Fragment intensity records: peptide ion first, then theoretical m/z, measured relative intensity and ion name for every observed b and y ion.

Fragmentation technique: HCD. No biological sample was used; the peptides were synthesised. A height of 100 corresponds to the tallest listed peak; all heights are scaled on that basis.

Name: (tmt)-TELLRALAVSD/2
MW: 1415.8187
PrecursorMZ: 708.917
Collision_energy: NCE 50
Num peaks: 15
134.045 9 y1
221.077 24 y2
331.218 24 b1
421.768 26 b5++
457.287 8 b6++
460.260 91 b2
513.829 6 b7++
549.348 2 b8++
573.345 100 b3
642.398 5 b10++
686.429 31 b4
731.405 3 y7
842.530 5 b5
913.567 3 b6
957.573 4 y9

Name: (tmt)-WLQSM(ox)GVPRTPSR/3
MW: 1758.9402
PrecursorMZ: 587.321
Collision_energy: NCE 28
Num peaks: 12
175.119 100 y1
357.206 29 y6++
359.204 29 y3
416.250 57 b1
435.251 29 y8++
460.251 29 y4
529.334 71 b2
657.392 57 b3
713.405 14 y6
744.424 29 b4
793.422 43 b12++
948.481 29 b6

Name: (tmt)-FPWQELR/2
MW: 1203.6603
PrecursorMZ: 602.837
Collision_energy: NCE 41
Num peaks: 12
175.119 89 y1
288.203 95 y2
377.239 100 b1
414.722 2 y6++
417.246 8 y3
474.291 14 b2
545.304 12 y4
660.371 38 b3
731.383 15 y5
788.429 26 b4
828.436 99 y6
917.472 28 b5

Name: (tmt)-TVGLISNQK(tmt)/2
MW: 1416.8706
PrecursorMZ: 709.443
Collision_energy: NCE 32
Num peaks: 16
331.218 84 b1
376.276 57 y1
430.286 58 b2
487.308 43 b3
504.334 26 y2
600.392 83 b4
618.377 33 y3
705.409 100 y4
713.476 67 b5
800.508 25 b6
818.493 58 y5
914.551 17 b7
931.577 26 y6
988.599 88 y7
1042.609 19 b8
1087.667 53 y8

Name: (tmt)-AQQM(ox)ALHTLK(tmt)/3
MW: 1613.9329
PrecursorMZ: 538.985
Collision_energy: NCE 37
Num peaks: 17
301.207 5 b1
364.237 29 y4++
376.276 45 y1
420.779 2 y5++
429.266 14 b2
456.297 2 y6++
489.360 60 y2
513.274 6 b7++
557.324 33 b3
563.797 3 b8++
590.407 100 y3
704.360 14 b4
727.466 43 y4
775.397 29 b5
840.550 6 y5
888.481 23 b6
911.588 3 y6

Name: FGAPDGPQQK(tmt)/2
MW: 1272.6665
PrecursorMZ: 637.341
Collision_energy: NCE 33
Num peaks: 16
205.097 17 b2
276.134 8 b3
376.276 23 y1
393.737 13 y5++
451.251 2 y6++
488.214 3 b5
499.777 100 y7++
504.334 17 y2
535.296 16 y8++
545.235 3 b6
563.806 1 y9++
632.393 5 y3
729.446 17 y4
786.467 20 y5
901.494 10 y6
998.547 7 y7

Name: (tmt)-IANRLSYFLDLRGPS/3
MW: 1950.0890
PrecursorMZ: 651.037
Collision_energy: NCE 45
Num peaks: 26
203.103 30 y2
260.124 19 y3
342.721 13 b4++
343.254 31 b1
399.263 2 b5++
414.291 23 b2
416.225 7 y4
442.779 4 b6++
524.311 10 b7++
528.334 16 b3
529.309 100 y5
597.845 16 b8++
644.336 9 y6
654.387 5 b9++
684.435 1 b4
711.901 44 b10++
712.388 40 y12++
757.420 8 y7
768.443 3 b11++
904.489 8 y8
1047.615 1 b7
1067.552 5 y9
1154.584 5 y10
1194.683 5 b8
1267.668 9 y11
1422.794 1 b10

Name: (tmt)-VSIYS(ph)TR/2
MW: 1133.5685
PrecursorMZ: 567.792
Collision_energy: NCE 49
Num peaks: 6
175.119 79 y1
276.167 20 y2
329.239 42 b1
416.271 100 b2
529.355 24 b3
692.418 3 b4

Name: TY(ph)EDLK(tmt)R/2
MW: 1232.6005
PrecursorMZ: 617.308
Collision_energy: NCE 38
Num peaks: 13
175.119 100 y1
345.085 60 b2
380.748 50 y4++
445.269 19 y5++
474.127 10 b3
530.252 3 b6++
532.377 3 y2
566.784 14 y6++
589.154 21 b4
645.461 5 y3
702.238 3 b5
889.530 5 y5
1059.496 31 b6

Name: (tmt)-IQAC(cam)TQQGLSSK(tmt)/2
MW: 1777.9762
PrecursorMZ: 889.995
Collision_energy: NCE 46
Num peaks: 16
343.254 95 b1
376.276 30 y1
463.308 24 y2
471.313 100 b2
542.350 33 b3
550.340 29 y3
663.424 7 y4
702.381 24 b4
720.445 16 y5
803.428 10 b5
848.504 5 y6
931.487 8 b6
976.562 1 y7
1059.545 4 b7
1077.610 1 y8
1116.567 4 b8

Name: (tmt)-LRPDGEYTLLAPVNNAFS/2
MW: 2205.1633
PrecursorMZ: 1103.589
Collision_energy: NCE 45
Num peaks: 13
253.118 4 y2
343.254 30 b1
499.355 31 b2
596.408 5 b3
637.851 37 b9++
694.393 49 b10++
711.435 100 b4
768.457 4 b5
897.499 16 b6
1060.562 7 b7
1161.610 15 b8
1274.694 12 b9
1387.778 8 b10

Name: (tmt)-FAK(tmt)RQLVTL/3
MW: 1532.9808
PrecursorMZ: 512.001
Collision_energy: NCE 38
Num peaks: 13
132.102 42 y1
233.150 100 y2
377.239 30 b1
403.270 48 b3++
448.276 12 b2
481.321 73 b4++
543.863 3 y7++
545.350 12 b5++
573.361 36 y5
579.382 67 y8++
601.892 30 b6++
651.427 15 b7++
701.950 3 b8++